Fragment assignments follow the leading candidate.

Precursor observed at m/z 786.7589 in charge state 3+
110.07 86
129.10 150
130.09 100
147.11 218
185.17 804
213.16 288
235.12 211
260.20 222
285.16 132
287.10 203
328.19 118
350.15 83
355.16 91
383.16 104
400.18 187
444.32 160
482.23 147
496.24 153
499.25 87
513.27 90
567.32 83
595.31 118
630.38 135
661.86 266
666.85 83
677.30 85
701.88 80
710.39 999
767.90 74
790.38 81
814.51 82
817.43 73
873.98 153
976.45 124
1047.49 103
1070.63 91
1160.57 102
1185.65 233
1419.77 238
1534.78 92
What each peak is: y1 (147.11) | y2 (260.20) | y4 (444.32) | y6 (630.38) | y8 (814.51) | y10 (1070.63) | y11 (1185.65) | y12++ (661.86) | y13 (1419.77) | y13++ (710.39) | y14 (1534.78) | y14++ (767.90) | y15++ (817.43) | y16++ (873.98) | b2 (213.16) | b3 (328.19) | b5 (499.25) | y1-H2O (129.10) | y1-NH3 (130.09) | y13-NH3++ (701.88) | b5-NH3 (482.23) | b6-NH3 (595.31) | a2 (185.17) | internal-PH (235.12) | internal-NGL (285.16) | internal-DNG (287.10) | internal-DPH (350.15) | internal-LDNG (400.18) | internal-PHDQQA (677.30) | H immonium (110.07)
Best match: VLDNGLLVDPHDQQAIADALLK 99%
Modifications: none
Elemental formula: C104H172N28O34
Backbone bonds with an ion: 15 of 21
Order not shown by the fragments: V1-L2, N4-G5, A15-I16, A17-D18, A19-L20

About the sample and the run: Digest: trypsin. Peptides were fragmented with HCD.